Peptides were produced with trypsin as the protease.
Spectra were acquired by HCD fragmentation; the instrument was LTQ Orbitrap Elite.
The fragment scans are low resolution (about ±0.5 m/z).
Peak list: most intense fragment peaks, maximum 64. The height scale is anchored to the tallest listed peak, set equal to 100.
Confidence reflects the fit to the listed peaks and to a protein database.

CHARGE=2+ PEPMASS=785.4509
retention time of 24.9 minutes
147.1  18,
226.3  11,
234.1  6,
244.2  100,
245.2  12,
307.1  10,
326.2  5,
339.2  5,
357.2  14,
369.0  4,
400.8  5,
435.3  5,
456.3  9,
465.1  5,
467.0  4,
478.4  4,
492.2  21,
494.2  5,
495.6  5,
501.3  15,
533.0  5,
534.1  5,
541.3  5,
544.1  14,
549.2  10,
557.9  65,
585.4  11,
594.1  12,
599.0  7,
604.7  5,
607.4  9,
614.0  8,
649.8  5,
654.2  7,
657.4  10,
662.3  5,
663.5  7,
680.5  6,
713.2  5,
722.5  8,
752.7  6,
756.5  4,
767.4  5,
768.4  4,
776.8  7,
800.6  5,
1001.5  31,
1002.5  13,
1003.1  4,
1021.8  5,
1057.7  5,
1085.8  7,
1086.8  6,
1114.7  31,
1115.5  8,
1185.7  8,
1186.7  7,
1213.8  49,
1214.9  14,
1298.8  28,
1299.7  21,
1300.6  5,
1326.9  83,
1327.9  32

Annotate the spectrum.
{"147.1": "y1 +K", "244.2": "y2 +P", "1114.7": "y10", "1213.8": "y11 +V", "585.4": "b5", "800.6": "b7 +SQ", "400.8": "b7²⁺", "1001.5": "b9 +SN", "501.3": "b9²⁺", "1326.9": "b12 +IVI", "1185.7": "a11", "1298.8": "a12", "357.2": "b3 or y3", "456.3": "b4 or y4", "557.9": "y10²⁺ or b10²⁺", "607.4": "y11²⁺ or b11²⁺", "1002.5": "b9 13C", "1115.5": "y10 13C", "1214.9": "y11 13C", "1327.9": "b12 13C"}

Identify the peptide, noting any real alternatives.
RVTVESQSNIVIPK, confident

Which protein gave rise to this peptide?
Division initiation protein (Ccel_0569, B8I726, Ruminiclostridium cellulolyticum), residues 207 to 220.